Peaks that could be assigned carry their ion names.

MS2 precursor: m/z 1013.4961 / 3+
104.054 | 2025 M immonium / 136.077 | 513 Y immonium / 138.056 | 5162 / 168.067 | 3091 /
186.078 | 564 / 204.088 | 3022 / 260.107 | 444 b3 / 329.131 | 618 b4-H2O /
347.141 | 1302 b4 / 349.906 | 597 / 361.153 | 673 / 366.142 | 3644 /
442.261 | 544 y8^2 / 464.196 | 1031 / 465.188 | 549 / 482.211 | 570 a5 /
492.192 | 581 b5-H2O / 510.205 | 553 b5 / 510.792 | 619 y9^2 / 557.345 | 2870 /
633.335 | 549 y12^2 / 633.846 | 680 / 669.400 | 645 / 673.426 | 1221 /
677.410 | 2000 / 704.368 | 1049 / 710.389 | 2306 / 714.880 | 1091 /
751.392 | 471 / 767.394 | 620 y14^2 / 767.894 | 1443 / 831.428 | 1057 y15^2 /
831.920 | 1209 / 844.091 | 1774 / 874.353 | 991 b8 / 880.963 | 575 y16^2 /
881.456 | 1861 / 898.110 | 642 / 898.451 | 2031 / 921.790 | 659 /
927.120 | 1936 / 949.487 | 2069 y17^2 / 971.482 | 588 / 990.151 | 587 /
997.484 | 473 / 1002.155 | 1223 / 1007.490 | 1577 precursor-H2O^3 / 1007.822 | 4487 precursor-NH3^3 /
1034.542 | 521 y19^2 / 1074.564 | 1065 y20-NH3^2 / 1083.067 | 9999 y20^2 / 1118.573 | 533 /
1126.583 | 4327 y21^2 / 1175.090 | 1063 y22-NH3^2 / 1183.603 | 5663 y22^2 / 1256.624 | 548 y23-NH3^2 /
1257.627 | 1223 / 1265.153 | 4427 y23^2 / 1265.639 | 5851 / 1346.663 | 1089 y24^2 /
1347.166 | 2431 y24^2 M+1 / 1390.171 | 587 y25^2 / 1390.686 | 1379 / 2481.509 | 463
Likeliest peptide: AGMSYYNSPGLHVQHMGTSHGITRPSPR
Estimated probability: 99%
PTMs: none; Mass error: +8.7 ppm; Species: Homo sapiens; Neutral mass: 3037.466 Da

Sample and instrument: The sample under study is from Homo sapiens. Sample conditions: extract: whole proteome; method: triplex SILAC (light/medium/heavy), basic reversed-phase fractionation, Q Exactive; silac mix: light DMSO, medium lenalidomide 1 uM, heavy lenalidomide 10 uM; fraction: 16. Proteins were subjected to digestion with trypsin. Ion dissociation was performed by HCD.